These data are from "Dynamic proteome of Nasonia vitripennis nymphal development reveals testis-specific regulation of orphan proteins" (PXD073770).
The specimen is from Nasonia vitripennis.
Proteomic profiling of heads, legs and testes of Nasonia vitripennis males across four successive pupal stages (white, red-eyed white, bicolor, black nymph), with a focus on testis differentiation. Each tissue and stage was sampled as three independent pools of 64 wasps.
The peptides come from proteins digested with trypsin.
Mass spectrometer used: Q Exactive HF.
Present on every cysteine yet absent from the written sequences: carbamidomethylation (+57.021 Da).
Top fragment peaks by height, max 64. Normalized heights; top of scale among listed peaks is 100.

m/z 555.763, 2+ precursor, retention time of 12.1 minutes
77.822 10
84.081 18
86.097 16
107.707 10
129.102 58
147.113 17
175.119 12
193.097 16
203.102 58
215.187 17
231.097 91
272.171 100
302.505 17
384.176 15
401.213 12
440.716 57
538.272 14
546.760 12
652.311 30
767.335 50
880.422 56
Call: TEIDNHEPR (prob. 99%)
Calculated mass: 1109.5102 Da
Precursor neutral mass: 1109.511 Da
Order not fixed by the main ion series: T1-E2
Marked peaks: Imm-L/I (86.097), y1 (175.119), a2 (203.102), b2 (231.097), y2 (272.171), y6++ (384.176), y3 (401.213), y7++ (440.716), y4 (538.272), parent-H2O++ (546.760), y5 (652.311), y6 (767.335), y7 (880.422)